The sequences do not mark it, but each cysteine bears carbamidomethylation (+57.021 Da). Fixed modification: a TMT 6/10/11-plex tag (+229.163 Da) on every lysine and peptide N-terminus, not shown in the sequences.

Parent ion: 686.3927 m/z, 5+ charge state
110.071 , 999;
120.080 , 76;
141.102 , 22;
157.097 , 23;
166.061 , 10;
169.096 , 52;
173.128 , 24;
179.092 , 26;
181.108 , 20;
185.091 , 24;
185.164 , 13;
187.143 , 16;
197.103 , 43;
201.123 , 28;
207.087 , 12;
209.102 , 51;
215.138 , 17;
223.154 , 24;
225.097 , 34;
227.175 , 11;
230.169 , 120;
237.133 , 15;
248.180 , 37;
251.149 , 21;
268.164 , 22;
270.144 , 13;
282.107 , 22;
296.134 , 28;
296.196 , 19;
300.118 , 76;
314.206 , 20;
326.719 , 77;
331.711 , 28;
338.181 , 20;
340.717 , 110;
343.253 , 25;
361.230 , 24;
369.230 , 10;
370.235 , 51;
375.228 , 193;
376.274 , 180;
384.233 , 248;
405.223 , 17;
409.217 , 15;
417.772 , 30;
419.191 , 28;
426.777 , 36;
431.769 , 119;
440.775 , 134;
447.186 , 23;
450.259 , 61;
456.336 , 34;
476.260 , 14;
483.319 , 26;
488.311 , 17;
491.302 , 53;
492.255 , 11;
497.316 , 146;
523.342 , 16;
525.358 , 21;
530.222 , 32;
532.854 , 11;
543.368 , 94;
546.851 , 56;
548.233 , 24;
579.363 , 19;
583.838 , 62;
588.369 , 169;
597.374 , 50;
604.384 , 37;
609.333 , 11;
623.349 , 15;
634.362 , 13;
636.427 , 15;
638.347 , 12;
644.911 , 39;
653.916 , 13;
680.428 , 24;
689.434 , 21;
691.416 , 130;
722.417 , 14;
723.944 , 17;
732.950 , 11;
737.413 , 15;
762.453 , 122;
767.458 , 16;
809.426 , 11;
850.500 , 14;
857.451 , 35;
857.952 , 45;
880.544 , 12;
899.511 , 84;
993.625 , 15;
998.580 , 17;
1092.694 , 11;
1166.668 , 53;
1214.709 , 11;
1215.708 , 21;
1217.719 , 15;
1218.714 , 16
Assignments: 376.27 -> y1; 491.30 -> y2; 604.38 -> y3; 691.42 -> y4; 762.45 -> y5; 899.51 -> y6; 450.26 -> y6²⁺; 998.58 -> y7; 1166.67 -> y9; 583.84 -> y9²⁺; 634.36 -> y10²⁺; 857.45 -> y14²⁺; 343.25 -> b1; 456.34 -> b2; 543.37 -> b3; 680.43 -> b4; 340.72 -> b4²⁺; 767.46 -> b5; 384.23 -> b5²⁺; 880.54 -> b6; 440.78 -> b6²⁺; 993.63 -> b7; 497.32 -> b7²⁺; 1092.69 -> b8; 546.85 -> b8²⁺; 597.37 -> b9²⁺; 653.92 -> b10²⁺; 689.43 -> b11²⁺; 732.95 -> b12²⁺; 525.36 -> b3-H2O; 331.71 -> b4-H2O²⁺; 375.23 -> b5-H2O²⁺; 431.77 -> b6-H2O²⁺; 488.31 -> b7-H2O²⁺; 588.37 -> b9-H2O²⁺; 644.91 -> b10-H2O²⁺; 723.94 -> b12-H2O²⁺; 141.10 -> int PA-CO; 157.10 -> int PS-CO; 169.10 -> int PA; 173.13 -> int LS-CO; 181.11 -> int HA-CO; 185.09 -> int PS; 187.14 -> int TL-CO; 197.10 -> int SH-CO; 201.12 -> int LS; 207.09 -> int SH-H2O; 209.10 -> int HA; 215.14 -> int TL; 223.15 -> int HL-CO; 225.10 -> int SH; 227.18 -> int LL; 237.13 -> int VH; 251.15 -> int HL; 268.16 -> int PAV; 270.14 -> int TPA; 282.11 -> int PSD-H2O; 296.13 -> int ASH; 296.20 -> int SLL-H2O; 300.12 -> int PSD; 314.21 -> int SLL; 338.18 -> int LSH; 405.22 -> int PAVH; 409.22 -> int LASH; 447.19 -> int PSDF; 476.26 -> int PAVHA; 548.23 -> int PSDFT; 110.07 -> immonium H; 120.08 -> immonium F; 230.17 -> tag ion; 857.95 -> y14²⁺ 13C
Proposed sequence: LLSHSLLVTLASHLPSDFTPAVHASLDK - very high, 99%
Elemental formula: C151[13C]8H257N37[15N]2O44
Theoretical neutral mass: 3426.9281 Da
Share of listed intensity explained: 88%
Source protein: Hemoglobin subunit alpha (HBA, P01966)
Protein positions: 101-128
Neutral mass: 3426.927 Da
Another precursor seems to contribute: GFGFVLFK, charge 2, m/z 686.92; its peaks: 523.34 -> y2; 636.43 -> y3; 638.35 -> b4; 737.41 -> b5; 850.50 -> b6

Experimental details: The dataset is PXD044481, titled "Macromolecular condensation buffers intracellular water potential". Origin (species): Mus musculus. Recorded for this sample: material: primary lung fibroblasts; tmt channels: control, hypoosmotic, hyperosmotic, low temperature, high temperature (duplicates) mixed in one run. Cleaved with trypsin. Recorded with HCD fragmentation (instrument: Q Exactive).